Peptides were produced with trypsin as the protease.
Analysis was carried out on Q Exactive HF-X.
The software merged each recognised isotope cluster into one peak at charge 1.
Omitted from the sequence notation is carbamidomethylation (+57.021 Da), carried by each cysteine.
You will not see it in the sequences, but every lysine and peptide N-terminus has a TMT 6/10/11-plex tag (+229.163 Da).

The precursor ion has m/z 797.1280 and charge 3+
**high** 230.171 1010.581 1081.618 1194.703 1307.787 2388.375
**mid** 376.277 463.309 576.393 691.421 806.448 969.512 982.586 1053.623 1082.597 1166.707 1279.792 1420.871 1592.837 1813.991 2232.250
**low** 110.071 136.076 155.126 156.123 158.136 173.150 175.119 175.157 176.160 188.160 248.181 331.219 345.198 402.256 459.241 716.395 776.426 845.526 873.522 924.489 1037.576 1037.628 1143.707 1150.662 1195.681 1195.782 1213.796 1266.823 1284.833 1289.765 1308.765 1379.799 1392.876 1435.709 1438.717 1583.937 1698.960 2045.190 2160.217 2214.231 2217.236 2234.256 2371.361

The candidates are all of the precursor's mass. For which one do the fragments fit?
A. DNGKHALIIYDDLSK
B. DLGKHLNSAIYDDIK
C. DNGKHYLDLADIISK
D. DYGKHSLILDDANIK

DNGKHALIIYDDLSK, labeled A. Looking at matched b and y ions, we get 22 for A, 3 for B, 10 for C and 3 for D.

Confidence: 99%
Matched peaks:
- 110.071: imm H
- 136.076: imm Y
- 230.171: tag ion
- 345.198: b1+
- 376.277: y1+
- 459.241: b2+
- 463.309: y2+
- 576.393: y3+
- 691.421: y4+
- 806.448: y5+
- 845.526: a4+
- 873.522: b4+
- 969.512: y6+
- 982.586: a5+
- 1010.581: b5+
- 1053.623: a6+
- 1081.618: b6+
- 1082.597: y7+
- 1166.707: a7+
- 1194.703: b7+
- 1195.681: y8+
- 1279.792: a8+
- 1289.765: b8-H2O+
- 1307.787: b8+
- 1308.765: y9+
- 1379.799: y10+
- 1392.876: a9+
- 1420.871: b9+
- 1583.937: b10+
- 1698.960: b11+
- 1813.991: b12+
- 2045.190: y14+